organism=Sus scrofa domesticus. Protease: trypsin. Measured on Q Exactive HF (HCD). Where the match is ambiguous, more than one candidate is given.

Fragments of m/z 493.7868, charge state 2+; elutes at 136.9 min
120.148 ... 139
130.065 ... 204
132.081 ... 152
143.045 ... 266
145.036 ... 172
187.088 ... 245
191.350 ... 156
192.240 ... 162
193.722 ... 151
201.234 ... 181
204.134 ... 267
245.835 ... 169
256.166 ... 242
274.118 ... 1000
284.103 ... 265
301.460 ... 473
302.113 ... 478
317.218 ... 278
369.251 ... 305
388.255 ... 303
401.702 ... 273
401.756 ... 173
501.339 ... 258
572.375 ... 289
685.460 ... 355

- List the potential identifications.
  DWLALAIGK
Assignment confidence: near certain, 99%

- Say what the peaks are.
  [(204.13, "y2"), (256.17, "int(ALA)"), (274.12, "a2"), (284.10, "b2-H2O"), (302.11, "b2"), (317.22, "y3"), (369.25, "int(LALA)"), (388.26, "y4"), (501.34, "y5"), (572.38, "y6"), (685.46, "y7")]

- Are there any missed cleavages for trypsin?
  No missed cleavages.

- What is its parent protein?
  Elongation factor Ts, mitochondrial (TSFM, A0A8D1KUS8), residues 242 to 250.